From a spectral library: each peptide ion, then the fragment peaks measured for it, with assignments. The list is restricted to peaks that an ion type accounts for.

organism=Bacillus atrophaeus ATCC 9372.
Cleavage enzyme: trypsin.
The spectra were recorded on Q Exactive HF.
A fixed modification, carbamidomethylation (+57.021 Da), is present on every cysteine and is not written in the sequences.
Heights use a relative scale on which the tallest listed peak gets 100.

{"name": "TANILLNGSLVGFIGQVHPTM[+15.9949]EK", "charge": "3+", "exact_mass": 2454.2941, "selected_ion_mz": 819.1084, "peaks": [[287.135, 100, "b3"], [1359.672, 93, "y12"], [621.289, 90, "y5"], [1042.497, 85, "y9"], [400.218, 67, "b4"], [1295.667, 48, "y12-CH4SO"], [758.354, 45, "y6"], [173.091, 34, "b2"], [1155.568, 34, "y10"], [915.952, 32, "y17++ M+1"], [1028.543, 30, "y19++"], [972.004, 29, "y18++"], [557.292, 29, "y5-CH4SO"], [1458.721, 29, "y13"], [513.300, 27, "b5"], [915.450, 26, "y17++"], [495.291, 25, "b5-H2O"], [978.492, 24, "y9-CH4SO"], [496.276, 23, "b5-NH3"], [680.346, 23, "y12++"], [858.435, 22, "y16++"], [341.217, 22, "int NIL"], [1302.631, 20, "y11"], [299.171, 19, "int ANI"]]}
How sure: 0.99

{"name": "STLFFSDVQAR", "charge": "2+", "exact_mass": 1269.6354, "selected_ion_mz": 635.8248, "peaks": [[822.409, 100, "y7"], [969.477, 66, "y8"], [284.160, 64, "b3-H2O"], [675.341, 61, "y6"], [120.081, 27, "immonium F"], [473.284, 26, "y4"], [189.087, 20, "b2"], [233.164, 18, "int LF-CO"], [302.170, 17, "b3"], [171.076, 14, "b2-H2O"], [588.308, 13, "y5"], [1082.563, 12, "y9"], [261.159, 10, "int LF"], [161.092, 8, "a2"], [175.119, 8, "y1"], [267.149, 7, "int FF-CO"], [374.212, 6, "y3"], [246.155, 4, "y2"], [421.243, 4, "a4"], [804.405, 3, "y7-H2O"], [431.227, 3, "b4-H2O"], [357.186, 3, "y3-NH3"], [805.386, 3, "y7-NH3"], [215.139, 3, "int TL"], [187.143, 3, "int TL-CO"], [295.144, 2, "int FF"], [449.241, 2, "b4"], [952.457, 2, "y8-NH3"]]}
How sure: 0.99

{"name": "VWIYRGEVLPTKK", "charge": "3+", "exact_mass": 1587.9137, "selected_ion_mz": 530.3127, "peaks": [[652.389, 100, "y11++"], [129.102, 46, "y1-H2O"], [745.929, 43, "y12++ M+1"], [745.429, 41, "y12++"], [258.161, 30, "a2"], [473.307, 29, "y4"], [286.155, 28, "b2"], [595.848, 23, "y10++"], [327.202, 19, "int PTK"], [147.113, 16, "y1"], [159.092, 13, "immonium W"], [275.207, 13, "y2"], [643.883, 10, "y11-NH3++"], [904.464, 8, "b7"], [643.380, 8, "y11-H2O++"], [130.086, 7, "y1-NH3"], [309.191, 5, "int PTK-H2O"], [736.425, 4, "y12-H2O++"], [586.388, 4, "y5"], [455.298, 3, "y4-H2O"], [871.533, 3, "y8"]]}
How sure: 0.99

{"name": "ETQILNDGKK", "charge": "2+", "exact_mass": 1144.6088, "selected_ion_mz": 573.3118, "peaks": [[674.381, 100, "y6"], [787.466, 67, "y7"], [341.145, 55, "b3-H2O"], [561.303, 50, "y5"], [101.071, 49, "immonium Q"], [449.753, 30, "y8-NH3++"], [332.228, 24, "y3"], [359.152, 22, "b3"], [129.102, 22, "y1-H2O"], [564.303, 21, "parent-H2O++"], [449.258, 21, "y8-H2O++"], [915.523, 19, "y8"], [84.045, 19, "immonium E-H2O"], [213.087, 18, "b2-H2O"], [230.113, 18, "int TQ"], [454.226, 16, "b4-H2O"], [147.113, 14, "y1"], [447.256, 14, "y4"], [86.097, 13, "immonium L/I"], [544.271, 10, "y5-NH3"], [84.081, 9, "immonium K-NH3"], [130.086, 8, "y1-NH3"]]}
How sure: 0.99

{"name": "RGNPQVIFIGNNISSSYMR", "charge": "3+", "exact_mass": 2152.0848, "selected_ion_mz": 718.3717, "peaks": [[730.317, 100, "y6"], [765.435, 51, "b7"], [652.353, 49, "b6"], [912.503, 48, "b8"], [1128.507, 45, "y10"], [1111.480, 25, "y10-NH3"], [175.119, 24, "y1"], [326.680, 22, "b6++"], [383.221, 21, "b7++"], [843.402, 19, "y7"], [1025.587, 18, "b9"], [277.144, 17, "b5++"], [553.285, 17, "b5"], [643.284, 17, "y5"], [1241.591, 16, "y11"], [884.513, 15, "a8"], [1071.480, 12, "y9"], [737.437, 12, "a7"], [1310.685, 11, "b12"], [957.440, 11, "y8"]]}
How sure: 0.99